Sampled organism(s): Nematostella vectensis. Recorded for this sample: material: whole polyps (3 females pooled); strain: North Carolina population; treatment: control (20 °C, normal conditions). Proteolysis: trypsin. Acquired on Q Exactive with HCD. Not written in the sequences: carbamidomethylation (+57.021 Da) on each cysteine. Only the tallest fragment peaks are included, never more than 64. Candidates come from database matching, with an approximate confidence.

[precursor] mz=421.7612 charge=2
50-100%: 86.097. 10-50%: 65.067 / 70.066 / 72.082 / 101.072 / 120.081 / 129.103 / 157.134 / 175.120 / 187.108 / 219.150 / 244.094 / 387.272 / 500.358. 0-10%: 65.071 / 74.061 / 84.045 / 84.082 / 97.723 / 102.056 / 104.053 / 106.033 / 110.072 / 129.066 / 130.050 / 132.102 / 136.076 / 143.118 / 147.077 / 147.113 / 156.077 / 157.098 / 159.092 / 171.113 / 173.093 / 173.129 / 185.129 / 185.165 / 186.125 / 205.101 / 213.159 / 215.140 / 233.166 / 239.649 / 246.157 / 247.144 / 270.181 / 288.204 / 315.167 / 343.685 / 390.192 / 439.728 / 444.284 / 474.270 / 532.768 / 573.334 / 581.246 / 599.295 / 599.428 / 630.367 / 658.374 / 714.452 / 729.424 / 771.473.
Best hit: AGDVLVIR
Assignment confidence: secure, 99%
Formula: C37H67N11O11; Monoisotopic mass: 841.5022 Da; Precursor error: +6.8 ppm; Backbone bonds with an ion: 7 of 7; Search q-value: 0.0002; Protein: dihydroxy-acid dehydratase (NEMVEDRAFT_v1g239399, A7RMM9); Protein positions: 429-436; Protein's organism: Nematostella vectensis
What each peak is:
- 72.08: V immonium
- 86.10: L/I immonium
- 101.07: a2
- 129.07: b2
- 175.12: y1
- 185.17: internal VL-28
- 213.16: internal VL
- 244.09: b3
- 288.20: y2
- 387.27: y3
- 500.36: y4
- 599.43: y5
- 714.45: y6
- 771.47: y7